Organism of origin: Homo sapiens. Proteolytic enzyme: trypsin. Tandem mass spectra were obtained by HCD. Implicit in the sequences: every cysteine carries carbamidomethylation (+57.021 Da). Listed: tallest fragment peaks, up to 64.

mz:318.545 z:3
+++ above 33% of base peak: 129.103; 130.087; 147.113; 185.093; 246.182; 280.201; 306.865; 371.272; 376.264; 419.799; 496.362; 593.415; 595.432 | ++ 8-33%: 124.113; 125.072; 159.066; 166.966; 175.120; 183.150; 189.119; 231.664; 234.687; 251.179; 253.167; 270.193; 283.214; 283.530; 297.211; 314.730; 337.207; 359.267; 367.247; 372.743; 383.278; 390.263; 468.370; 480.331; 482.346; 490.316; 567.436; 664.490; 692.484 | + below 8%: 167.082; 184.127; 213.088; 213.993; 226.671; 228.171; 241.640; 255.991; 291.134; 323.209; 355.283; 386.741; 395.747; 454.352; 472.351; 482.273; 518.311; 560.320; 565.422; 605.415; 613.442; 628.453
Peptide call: DPIRILVK (very strong)
Formula: C44H80N12O11 | Matched intensity: 56% | Cleavages seen: 7 of 7 | Precursor neutral mass: 952.613 Da | Residues whose order the peaks leave open: none
Explained peaks: y1-H2O (129.10), y1-NH3 (130.09), y1 (147.11), a2 (185.09), b2 (213.09), y2-H2O (228.17), b4(2+) (241.64), y2 (246.18), y7(3+) (280.20), y5(2+) (314.73), y3 (359.27), internal PIR (367.25), y6(2+) (371.27), internal IRI (383.28), b7-NH3(2+) (395.75), y7(2+) (419.80), y4 (472.35), internal PIRI (480.33), b4 (482.27), internal RILV (482.35), internal IRIL (496.36), internal PIRIL (593.42), y5 (628.45), internal PIRILV (692.48)